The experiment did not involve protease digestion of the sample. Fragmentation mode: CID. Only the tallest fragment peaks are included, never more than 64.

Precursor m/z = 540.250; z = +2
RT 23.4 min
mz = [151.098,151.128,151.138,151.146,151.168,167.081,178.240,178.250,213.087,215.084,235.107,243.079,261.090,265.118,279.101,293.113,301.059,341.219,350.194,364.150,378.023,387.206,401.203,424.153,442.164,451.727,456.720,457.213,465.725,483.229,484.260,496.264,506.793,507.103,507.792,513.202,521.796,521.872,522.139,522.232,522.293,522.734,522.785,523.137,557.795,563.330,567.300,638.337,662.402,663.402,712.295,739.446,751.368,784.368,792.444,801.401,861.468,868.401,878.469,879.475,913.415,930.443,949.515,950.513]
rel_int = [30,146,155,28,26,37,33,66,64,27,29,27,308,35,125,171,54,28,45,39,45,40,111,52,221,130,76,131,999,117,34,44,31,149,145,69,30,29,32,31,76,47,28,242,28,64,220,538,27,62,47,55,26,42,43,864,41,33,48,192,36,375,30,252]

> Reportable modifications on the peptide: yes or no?
Nope.

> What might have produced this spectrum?
NPRQAAYEM
Confidence: near certain, 99%

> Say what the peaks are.
m/z 235.107: internal AY
m/z 261.090: y2-H2O+
m/z 265.118: internal YE-CO
m/z 279.101: y2+
m/z 293.113: internal YE
m/z 350.194: b3-H2O+
m/z 364.150: internal AYE
m/z 401.203: b7++
m/z 424.153: y3-H2O+
m/z 442.164: y3+
m/z 456.720: b8-H2O++
m/z 457.213: b8-NH3++
m/z 465.725: b8++
m/z 483.229: y8++
m/z 496.264: b4+
m/z 513.202: y4+
m/z 567.300: b5+
m/z 638.337: b6+
m/z 712.295: y6+
m/z 784.368: b7-NH3+
m/z 801.401: b7+
m/z 868.401: y7+
m/z 913.415: b8-NH3+
m/z 930.443: b8+

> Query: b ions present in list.
b4, b5, b6, b7 and b8.

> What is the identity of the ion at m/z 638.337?
Ion b6+ is the peak at m/z 638.337: the first 6 residues (NPRQAA), charge 1+.

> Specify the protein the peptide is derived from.
5'-3' exoribonuclease 2 (XRN2, Q9H0D6), residues 456 to 464.

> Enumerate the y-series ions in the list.
y2, y3, y4, y6, y7 and y8.